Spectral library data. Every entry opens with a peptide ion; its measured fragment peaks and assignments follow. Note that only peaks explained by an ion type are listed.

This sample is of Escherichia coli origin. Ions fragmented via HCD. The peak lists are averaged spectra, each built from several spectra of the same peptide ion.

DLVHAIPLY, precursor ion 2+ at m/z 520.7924
182.081 76 y1
201.123 7 a2
209.103 9 int(HA)
229.118 5 b2
295.165 10 y2
308.171 4 int(VHA)
322.188 9 int(HAI)
325.188 3 b6++
373.714 8 b7++
392.218 16 y3
437.252 4 a4
465.246 26 b4
508.288 12 a5
536.282 90 b5
621.372 12 a6
631.359 4 b6-H2O
649.367 100 b6
746.419 11 b7
831.513 2 a8
859.504 12 b8
Probability: 0.99

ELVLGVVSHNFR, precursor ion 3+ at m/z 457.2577
120.081 18 immonium F
129.102 42 int(GV-CO)
143.118 7 int(LG-CO)
157.097 20 int(GV)
158.092 5 y1-NH3
159.113 3 int(VS-CO)
171.113 13 int(LG)
171.149 7 int(VV-CO)
175.119 28 y1
187.108 6 int(VS)
199.144 3 int(VV)
215.139 86 a2
225.098 9 int(SH)
225.123 34 b2-H2O
243.134 36 b2
252.108 3 int(HN)
256.166 6 int(GVV)
287.148 25 y4++
322.188 8 y2
324.194 8 b3-H2O
330.664 34 y5++
339.141 4 int(SHN)
371.192 5 y6-H2O++
380.199 33 y6++
419.205 4 y3-NH3
429.734 6 y7++
436.231 24 y3
514.785 13 y9++
556.267 3 y4-NH3
573.289 34 y4
642.310 4 y5-H2O
643.300 5 y5-NH3
660.322 100 y5
741.376 4 y6-H2O
742.365 4 y6-NH3
759.390 71 y6
858.456 5 y7
915.480 32 y8
1028.564 3 y9
Probability: 0.99

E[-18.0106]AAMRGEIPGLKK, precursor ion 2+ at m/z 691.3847
104.053 8 immonium M
129.103 100 y1-H2O
130.087 12 y1-NH3
147.113 21 y1
155.082 6 a2
257.197 7 y2-H2O
275.209 20 y2
396.262 13 int(PGLK)
541.255 3 b5
542.368 25 y5
655.450 2 y6
727.321 25 b7
812.411 9 a8
840.403 43 b8
994.480 26 b10
1079.568 29 a11
1107.565 47 b11
1235.661 14 b12
Probability: 0.99